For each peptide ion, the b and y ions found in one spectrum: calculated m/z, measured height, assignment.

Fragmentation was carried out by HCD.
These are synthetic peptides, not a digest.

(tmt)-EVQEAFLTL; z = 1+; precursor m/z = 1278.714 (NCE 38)
233.150	1	y2
359.213	88	b1
458.281	55	b2
586.340	64	b3
715.382	100	b4
786.419	91	b5
933.488	35	b6
1046.572	7	b7

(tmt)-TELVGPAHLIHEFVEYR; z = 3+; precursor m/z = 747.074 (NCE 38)
175.119	20	y1
331.218	4	b1
338.182	50	y2
460.260	25	b2
467.225	5	y3
490.235	17	y7++
517.795	81	b8++
566.293	6	y4
573.345	43	b3
574.337	35	b9++
630.879	10	b10++
671.849	4	y10++
672.413	41	b4
699.409	7	b11++
713.362	31	y5
729.434	63	b5
755.894	3	y12++
763.930	10	b12++
784.404	4	y13++
826.487	5	b6
837.464	4	b13++
842.404	31	y6
897.524	100	b7
951.520	2	b15++
979.463	69	y7
1034.583	11	b8
1092.547	49	y8
1147.667	3	b9
1205.631	23	y9
1260.751	2	b10
1342.690	5	y10
1413.727	2	y11
1567.802	3	y13

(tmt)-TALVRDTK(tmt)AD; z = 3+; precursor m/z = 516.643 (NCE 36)
134.045	6	y1
205.082	11	y2
331.218	11	b1
385.758	26	b5++
402.255	30	b2
443.271	43	b6++
467.761	4	y6++
493.795	3	b7++
515.339	100	b3
562.340	21	y3
573.838	8	y8++
609.356	21	y9++
614.407	27	b4
663.387	31	y4
778.414	25	y5

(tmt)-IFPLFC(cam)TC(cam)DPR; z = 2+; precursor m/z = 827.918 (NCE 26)
175.119	2	y1
272.172	100	y2
343.254	8	b1
490.323	11	b2
700.460	2	b4
847.528	3	b5
1007.559	1	b6
1165.513	7	y9
1312.581	5	y10
1383.664	55	b9

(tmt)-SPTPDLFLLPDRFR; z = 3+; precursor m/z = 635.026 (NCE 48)
175.119	40	y1
239.648	31	y3++
317.202	76	b1
322.187	40	y2
345.688	14	y5++
402.230	6	y6++
414.255	2	b2
458.772	2	y7++
478.288	19	y3
515.303	59	b3
532.306	3	y8++
588.848	7	y9++
593.315	1	y4
646.362	1	y10++
690.368	7	y5
694.888	2	y11++
727.382	100	b5
803.452	2	y6
840.466	20	b6
916.536	2	y7
987.535	5	b7

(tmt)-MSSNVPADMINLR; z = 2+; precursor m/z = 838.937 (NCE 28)
175.119	20	y1
361.211	40	b1
646.370	100	y5
649.318	40	b4
748.386	80	b5
929.487	60	y8
1031.503	60	b8
1316.663	20	y12

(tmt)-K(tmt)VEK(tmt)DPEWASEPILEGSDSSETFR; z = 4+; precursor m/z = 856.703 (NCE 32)
175.119	6	y1
294.218	1	b1++
322.187	3	y2
343.752	2	b2++
408.273	2	b3++
423.235	7	y3
429.946	28	b5+++
505.311	6	b7+++
552.278	3	y4
567.338	12	b8+++
586.902	2	b4++
587.428	3	b1
591.017	25	b9+++
620.027	19	b10+++
639.310	8	y5
644.416	60	b5++
663.042	100	b11+++
686.497	1	b2
695.393	95	b12+++
719.346	12	y13++
726.342	24	y6
733.087	39	b13+++
757.463	12	b7++
770.782	11	b14+++
813.796	7	b15+++
815.539	1	b3
841.369	14	y7
850.503	13	b8++
886.021	19	b9++
928.401	14	y8
985.422	55	y9
994.059	71	b11++
1042.585	9	b12++
1099.127	26	b13++
1114.465	41	y10
1155.669	4	b14++
1227.549	33	y11
1287.824	4	b5
1340.633	4	y12
1437.686	10	y13

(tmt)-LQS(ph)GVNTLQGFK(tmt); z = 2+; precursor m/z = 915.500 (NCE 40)
343.254	100	b1
376.276	98	y1
471.313	45	b2
523.344	27	y2
580.366	67	y3
708.424	39	y4
821.508	19	y5
922.556	14	y6
1036.599	16	y7
1192.689	15	y9

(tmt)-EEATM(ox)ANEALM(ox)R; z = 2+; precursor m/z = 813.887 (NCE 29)
175.119	69	y1
359.213	85	b1
488.255	100	b2
506.276	73	y4
559.292	42	b3
660.340	44	b4
820.398	38	y7
878.413	38	b6
967.434	12	y8
1068.481	17	y9
1121.498	73	b8
1139.518	15	y10
1192.535	40	b9
1268.561	38	y11
1305.619	40	b10
1452.655	13	b11

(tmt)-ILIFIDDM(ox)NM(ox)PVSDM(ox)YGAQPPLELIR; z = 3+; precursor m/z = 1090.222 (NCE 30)
175.119	13	y1
288.203	3	y2
343.254	9	b1
401.287	8	y3
419.263	7	y7++
456.338	5	b2
530.330	6	y4
569.422	11	b3
702.371	8	y12++
716.491	12	b4
740.466	8	y6
829.575	12	b5
837.519	100	y7
901.461	10	y16++
944.602	11	b6
965.578	13	y8
1059.629	13	b7
1093.636	17	y10
1206.664	7	b8
1256.700	13	y11
1320.707	11	b9
1403.735	8	y12
1467.742	19	b10
1605.794	10	y14
1663.864	6	b12

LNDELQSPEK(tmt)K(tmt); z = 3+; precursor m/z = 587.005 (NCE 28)
228.134	14	b2
343.161	10	b3
367.270	4	y2++
376.276	5	y1
431.792	2	y3++
472.204	18	b4
480.318	73	y4++
523.834	100	y5++
585.288	7	b5
587.863	94	y6++
644.405	49	y7++
708.927	22	y8++
713.346	3	b6
766.440	53	y9++
800.378	3	b7
823.462	12	y10++

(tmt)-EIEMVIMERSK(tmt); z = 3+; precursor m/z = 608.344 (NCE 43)
310.208	18	y3++
359.213	61	b1
374.729	4	y4++
376.276	41	y1
463.308	49	y2
472.297	24	b2
496.792	3	y6++
546.326	4	y7++
601.339	100	b3
611.846	12	y8++
619.409	5	y3
676.367	9	y9++
680.862	6	b9++
732.380	85	b4
732.909	17	y10++
748.451	4	y4
831.448	53	b5
879.492	10	y5
944.532	15	b6
992.576	10	y6
1075.573	3	b7
1091.644	5	y7
1222.685	7	y8
1351.728	4	y9

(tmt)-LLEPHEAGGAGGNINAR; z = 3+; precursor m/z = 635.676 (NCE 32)
175.119	6	y1
246.156	2	y2
343.254	9	b1
360.199	3	y3
410.250	95	b5++
456.338	16	b2
473.283	2	y4
474.771	88	b6++
510.290	33	b7++
538.801	18	b8++
567.311	19	b9++
585.381	100	b3
587.326	1	y5
602.830	10	b10++
612.297	10	y13++
631.341	3	b11++
644.347	6	y6
659.851	2	b12++
660.824	25	y14++
682.434	33	b4
701.369	25	y7
716.873	6	b13++
772.406	10	y8
773.415	4	b14++
819.493	6	b5
829.427	17	y9
830.436	6	b15++
886.449	47	y10
957.486	53	y11
1086.529	28	y12
1223.588	2	y13